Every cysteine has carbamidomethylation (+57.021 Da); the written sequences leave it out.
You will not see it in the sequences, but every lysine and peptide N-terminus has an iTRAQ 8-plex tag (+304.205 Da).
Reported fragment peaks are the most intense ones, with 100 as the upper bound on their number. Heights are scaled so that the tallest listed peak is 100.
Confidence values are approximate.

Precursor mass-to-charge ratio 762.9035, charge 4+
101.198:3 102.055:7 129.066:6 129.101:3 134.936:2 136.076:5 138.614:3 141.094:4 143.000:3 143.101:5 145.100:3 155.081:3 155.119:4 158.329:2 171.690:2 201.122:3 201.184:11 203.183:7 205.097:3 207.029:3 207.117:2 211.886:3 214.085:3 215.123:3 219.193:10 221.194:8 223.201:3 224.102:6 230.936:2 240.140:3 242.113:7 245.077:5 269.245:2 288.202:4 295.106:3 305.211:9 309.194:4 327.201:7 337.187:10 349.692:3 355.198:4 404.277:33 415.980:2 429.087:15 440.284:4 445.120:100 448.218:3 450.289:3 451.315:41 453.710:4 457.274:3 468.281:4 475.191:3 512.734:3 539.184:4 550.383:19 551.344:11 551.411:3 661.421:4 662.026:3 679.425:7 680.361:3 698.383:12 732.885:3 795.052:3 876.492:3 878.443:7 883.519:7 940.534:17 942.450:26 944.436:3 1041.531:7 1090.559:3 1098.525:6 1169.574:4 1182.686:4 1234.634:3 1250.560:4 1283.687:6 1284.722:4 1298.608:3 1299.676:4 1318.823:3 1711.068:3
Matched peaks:
451.315 → y1
550.383 → y2
679.425 → y3
883.519 → y5
940.534 → y6
1283.687 → y9
404.277 → b1
551.344 → b2
698.383 → b3
942.450 → b5
1041.531 → b6
1098.525 → b7
1169.574 → b8
1298.608 → b9
661.421 → y3-H2O
680.361 → b3-H2O
878.443 → b5-CH4SO
1234.634 → b9-CH4SO
224.102 → internal-PGS-H2O
242.113 → internal-PGS
355.198 → internal-PGSI
468.281 → internal-PGSIL
539.184 → internal-FM(+15.99)ED
102.055 → imm E
305.211 → intact tag
Candidate: VFM(+15.99)EDVGAEPGSILTELGGFEVK
Probability: 99%
Modified residues: oxidation on M3 | Formula: C123[13C]14H218N30[15N]2O43S | Monoisotopic mass: 3047.5987 Da | Precursor error: -4.5 ppm | Backbone bonds with an ion: 14 of 22 | Residues whose order the peaks leave open: E4-D5, P10-L14, T15-L17, G19-F20

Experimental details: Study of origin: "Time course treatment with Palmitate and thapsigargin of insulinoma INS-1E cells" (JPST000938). Derived from Rattus rattus. Recorded for this sample: material: INS-1E insulinoma cells; strain: INS-1E. Enzyme used for proteolysis: trypsin. MS/MS on LTQ Orbitrap Velos, fragmentation by HCD.